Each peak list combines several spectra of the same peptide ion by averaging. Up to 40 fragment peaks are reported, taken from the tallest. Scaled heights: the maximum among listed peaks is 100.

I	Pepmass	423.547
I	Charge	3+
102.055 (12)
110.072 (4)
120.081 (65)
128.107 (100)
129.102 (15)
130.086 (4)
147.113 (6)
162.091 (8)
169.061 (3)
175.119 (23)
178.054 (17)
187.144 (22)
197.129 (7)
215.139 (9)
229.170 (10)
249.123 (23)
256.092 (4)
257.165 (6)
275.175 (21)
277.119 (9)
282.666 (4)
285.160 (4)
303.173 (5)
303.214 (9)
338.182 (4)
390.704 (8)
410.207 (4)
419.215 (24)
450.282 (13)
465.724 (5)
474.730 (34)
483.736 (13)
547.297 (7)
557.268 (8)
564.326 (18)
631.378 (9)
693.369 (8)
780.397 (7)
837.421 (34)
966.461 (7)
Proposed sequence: [Acetyl]-LFEGSENFKR
Posterior probability: 99%
Lower-ranked matches: nothing close
Modified residues: acetylation on the N-terminus
Molecular formula: C57H85N15O18
Cleavages seen: 9 of 9
From protein: ADP-L-glycero-D-manno-heptose-6-epimerase (hldD, P67910)
Taxon: Escherichia coli
Labelled peaks: 102.055 immonium E, 120.081 immonium F, 128.107 a1, 175.119 y1, 249.123 internal-FE-CO, 275.175 a2, 277.119 internal-FE, 282.666 y4^2, 285.160 b2-H2O, 303.173 b2, 303.214 y2, 338.182 y5-H2O^2, 390.704 y6^2, 410.207 y7-H2O^2, 419.215 y7^2, 450.282 y3, 474.730 y8-H2O^2, 483.736 y8^2, 547.297 y4-NH3, 557.268 y9^2, 564.326 y4, 693.369 y5, 780.397 y6, 837.421 y7, 966.461 y8

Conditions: Species: Escherichia coli. Fragment ions were generated by HCD.